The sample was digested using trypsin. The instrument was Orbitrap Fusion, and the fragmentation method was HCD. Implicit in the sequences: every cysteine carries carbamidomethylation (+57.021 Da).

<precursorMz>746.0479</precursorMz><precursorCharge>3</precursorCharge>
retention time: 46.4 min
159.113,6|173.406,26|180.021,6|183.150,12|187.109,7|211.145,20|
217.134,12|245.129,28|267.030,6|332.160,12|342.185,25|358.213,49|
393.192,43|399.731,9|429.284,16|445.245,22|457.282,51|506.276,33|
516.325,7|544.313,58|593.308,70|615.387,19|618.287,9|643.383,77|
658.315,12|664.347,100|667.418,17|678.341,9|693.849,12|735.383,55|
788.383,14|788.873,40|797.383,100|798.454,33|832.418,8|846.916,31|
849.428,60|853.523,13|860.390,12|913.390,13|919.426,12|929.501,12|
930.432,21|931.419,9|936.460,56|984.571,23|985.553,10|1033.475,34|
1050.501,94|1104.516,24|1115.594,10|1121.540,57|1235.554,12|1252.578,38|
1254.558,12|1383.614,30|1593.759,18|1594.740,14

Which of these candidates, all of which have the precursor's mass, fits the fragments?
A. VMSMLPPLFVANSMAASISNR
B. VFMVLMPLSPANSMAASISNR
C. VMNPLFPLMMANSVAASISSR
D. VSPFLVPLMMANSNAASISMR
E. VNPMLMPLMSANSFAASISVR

VSPFLVPLMMANSNAASISMR, labeled D. Matched b and y ions per candidate: 5 for A, 5 for B, 0 for C, 19 for D and 0 for E.

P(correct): 99%
Annotated peaks: y15++ 797.383, y6 664.347, y10 1050.501, b6 643.383, y5 593.308, y8 849.428, b5 544.313, y11 1121.540, y9 936.460, y7 735.383, internal-PFLV 457.282, internal-PFL 358.213, y3 393.192, y15-NH3++ 788.873, y12 1252.578, y10-NH3 1033.475, y4 506.276, y16++ 846.916, y13 1383.614, y4-NH3++ 245.129, internal-PLM 342.185, y11-NH3 1104.516, internal-SPFL 445.245, internal-PL 211.145, a6 615.387, y15 1593.759, internal-PFLVPL 667.418, y15-H2O++ 788.383, b8 853.523, y12-NH3 1235.554, internal-PL-CO 183.150, internal-SPF 332.160, y9-NH3 919.426, b10 1115.594, b2 187.109, a2 159.113